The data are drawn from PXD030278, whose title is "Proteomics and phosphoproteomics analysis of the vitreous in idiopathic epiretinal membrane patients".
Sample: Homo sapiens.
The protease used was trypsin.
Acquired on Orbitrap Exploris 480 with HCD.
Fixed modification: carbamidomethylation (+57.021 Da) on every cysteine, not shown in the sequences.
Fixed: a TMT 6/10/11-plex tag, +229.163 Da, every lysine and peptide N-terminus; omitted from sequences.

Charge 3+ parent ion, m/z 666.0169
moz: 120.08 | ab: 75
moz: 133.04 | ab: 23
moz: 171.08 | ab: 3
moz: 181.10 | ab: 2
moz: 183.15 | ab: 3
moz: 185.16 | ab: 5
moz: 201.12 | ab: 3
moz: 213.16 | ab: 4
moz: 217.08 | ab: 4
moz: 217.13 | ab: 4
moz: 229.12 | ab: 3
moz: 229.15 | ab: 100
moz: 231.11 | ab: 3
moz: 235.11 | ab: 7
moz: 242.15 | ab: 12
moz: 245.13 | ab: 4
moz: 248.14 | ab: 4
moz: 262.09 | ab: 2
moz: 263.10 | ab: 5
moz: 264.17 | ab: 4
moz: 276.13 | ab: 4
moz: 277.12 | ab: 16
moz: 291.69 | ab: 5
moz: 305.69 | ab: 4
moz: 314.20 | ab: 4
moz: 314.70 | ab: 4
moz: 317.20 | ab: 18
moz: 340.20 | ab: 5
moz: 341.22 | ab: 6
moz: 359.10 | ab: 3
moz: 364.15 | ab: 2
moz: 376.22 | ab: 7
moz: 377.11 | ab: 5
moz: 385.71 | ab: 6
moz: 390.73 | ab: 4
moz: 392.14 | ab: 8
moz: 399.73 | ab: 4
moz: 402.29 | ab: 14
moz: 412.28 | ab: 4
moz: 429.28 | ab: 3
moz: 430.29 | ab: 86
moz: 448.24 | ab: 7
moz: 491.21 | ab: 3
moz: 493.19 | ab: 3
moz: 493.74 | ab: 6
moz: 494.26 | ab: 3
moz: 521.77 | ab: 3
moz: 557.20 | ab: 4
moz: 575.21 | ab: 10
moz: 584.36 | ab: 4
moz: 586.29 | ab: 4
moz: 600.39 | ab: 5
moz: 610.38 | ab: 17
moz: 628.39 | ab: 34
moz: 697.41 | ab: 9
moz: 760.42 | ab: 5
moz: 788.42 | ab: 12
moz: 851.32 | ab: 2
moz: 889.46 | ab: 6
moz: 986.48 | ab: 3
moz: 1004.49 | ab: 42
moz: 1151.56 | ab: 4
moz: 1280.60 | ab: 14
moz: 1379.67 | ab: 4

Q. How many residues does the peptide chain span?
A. The peptide is 15 residues long.

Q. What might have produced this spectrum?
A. SIPTCTDFEVIQFPL (near certain)

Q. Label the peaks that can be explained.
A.
y2 229.15
b2 430.29
imm F 120.08
b7 1004.49
b4 628.39
imm C(cam) 133.04
b1 317.20
b4-H2O 610.38
internal-FE 277.12
a2 402.29
b9 1280.60
internal-IQ 242.15
b5 788.42
internal-PTCTD 575.21
internal-DFE 392.14
y3 376.22
internal-DF-CO 235.11
internal-VIQ 341.22
b6 889.46
internal-VI-CO 185.16
internal-CTD 377.11
a5 760.42
a4 600.39
internal-DF 263.10
b8 1151.56
internal-TD 217.08
internal-FP 245.13
internal-QF-CO 248.14
internal-FP-CO 217.13
b2-H2O 412.28
b10 1379.67
internal-VI 213.16
internal-QF 276.13
internal-DFEV 491.21
internal-TDFE 493.19
b7-H2O 986.48
internal-TC 262.09
internal-TDF 364.15